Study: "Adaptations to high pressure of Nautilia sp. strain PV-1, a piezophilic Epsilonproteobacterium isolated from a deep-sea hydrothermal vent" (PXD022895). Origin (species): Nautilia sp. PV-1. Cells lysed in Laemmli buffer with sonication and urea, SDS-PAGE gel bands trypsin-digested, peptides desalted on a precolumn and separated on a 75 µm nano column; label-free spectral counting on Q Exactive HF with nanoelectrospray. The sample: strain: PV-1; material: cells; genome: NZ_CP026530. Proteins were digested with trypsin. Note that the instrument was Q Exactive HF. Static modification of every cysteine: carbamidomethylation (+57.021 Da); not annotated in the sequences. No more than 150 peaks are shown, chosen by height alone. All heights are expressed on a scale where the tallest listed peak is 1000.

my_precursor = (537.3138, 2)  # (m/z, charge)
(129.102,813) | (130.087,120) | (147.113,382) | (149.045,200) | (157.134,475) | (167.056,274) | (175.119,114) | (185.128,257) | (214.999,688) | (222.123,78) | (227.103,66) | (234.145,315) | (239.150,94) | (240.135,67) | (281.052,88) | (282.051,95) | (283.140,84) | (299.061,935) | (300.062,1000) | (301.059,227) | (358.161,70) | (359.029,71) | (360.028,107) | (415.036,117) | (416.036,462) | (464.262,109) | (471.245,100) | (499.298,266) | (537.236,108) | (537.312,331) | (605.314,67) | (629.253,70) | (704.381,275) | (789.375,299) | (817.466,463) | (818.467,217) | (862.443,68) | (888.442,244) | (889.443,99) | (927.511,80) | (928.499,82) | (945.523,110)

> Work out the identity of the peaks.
[(147.113, "y1 +K"), (234.145, "y2 +S"), (605.314, "y5 +EEL"), (704.381, "y6 +V"), (817.466, "y7 +I"), (945.523, "y8 +Q"), (927.511, "b8"), (464.262, "b8 2+"), (129.102, "y1-H2O"), (130.087, "y1-NH3"), (928.499, "y8-NH3"), (239.150, "b2-H2O"), (240.135, "b2-NH3"), (537.312, "parent 2+"), (358.161, "int(VEE)"), (471.245, "int(IVEE)"), (818.467, "y7 iso1")]

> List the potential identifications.
KQIVEELSK [99%]